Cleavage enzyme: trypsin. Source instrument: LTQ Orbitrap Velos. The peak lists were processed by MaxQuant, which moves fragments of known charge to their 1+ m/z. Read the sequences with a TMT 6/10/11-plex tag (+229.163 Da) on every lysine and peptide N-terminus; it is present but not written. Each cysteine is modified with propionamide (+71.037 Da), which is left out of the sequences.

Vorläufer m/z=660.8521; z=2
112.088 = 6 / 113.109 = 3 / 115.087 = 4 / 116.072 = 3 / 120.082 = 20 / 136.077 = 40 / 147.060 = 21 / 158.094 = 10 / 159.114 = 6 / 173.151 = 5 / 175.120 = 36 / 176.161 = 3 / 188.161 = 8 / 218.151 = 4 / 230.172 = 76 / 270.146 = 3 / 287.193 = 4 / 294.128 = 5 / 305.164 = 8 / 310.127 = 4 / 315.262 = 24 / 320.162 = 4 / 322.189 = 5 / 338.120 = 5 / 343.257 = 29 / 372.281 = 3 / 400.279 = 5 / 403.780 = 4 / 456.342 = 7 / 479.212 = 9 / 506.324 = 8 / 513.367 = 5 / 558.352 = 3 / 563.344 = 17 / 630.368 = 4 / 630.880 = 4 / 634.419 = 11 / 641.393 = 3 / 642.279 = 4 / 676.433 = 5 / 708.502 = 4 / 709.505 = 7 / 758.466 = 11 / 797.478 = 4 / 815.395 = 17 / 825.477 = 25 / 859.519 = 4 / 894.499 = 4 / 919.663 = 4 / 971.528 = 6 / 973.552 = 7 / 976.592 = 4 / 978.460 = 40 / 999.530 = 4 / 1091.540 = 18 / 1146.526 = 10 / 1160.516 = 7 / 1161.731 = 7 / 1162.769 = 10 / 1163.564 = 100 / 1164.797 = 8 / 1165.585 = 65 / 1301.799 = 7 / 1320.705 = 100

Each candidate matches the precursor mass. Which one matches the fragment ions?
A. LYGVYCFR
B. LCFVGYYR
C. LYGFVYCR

Candidate A.

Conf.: near certain
Fragment matches: 112.088 [R-NH3 immonium], 120.082 [F immonium], 136.077 [Y immonium], 158.094 [y1-NH3], 175.120 [y1], 230.172 [intact tag], 305.164 [y2-NH3], 315.262 [a1], 320.162 [internal-YGV], 322.189 [y2], 343.257 [b1], 479.212 [y3-NH3], 506.324 [b2], 563.344 [b3], 642.279 [y4-NH3], 797.478 [a5], 815.395 [y6], 825.477 [b5], 971.528 [a6], 978.460 [y7], 999.530 [b6], 1320.705 [prec]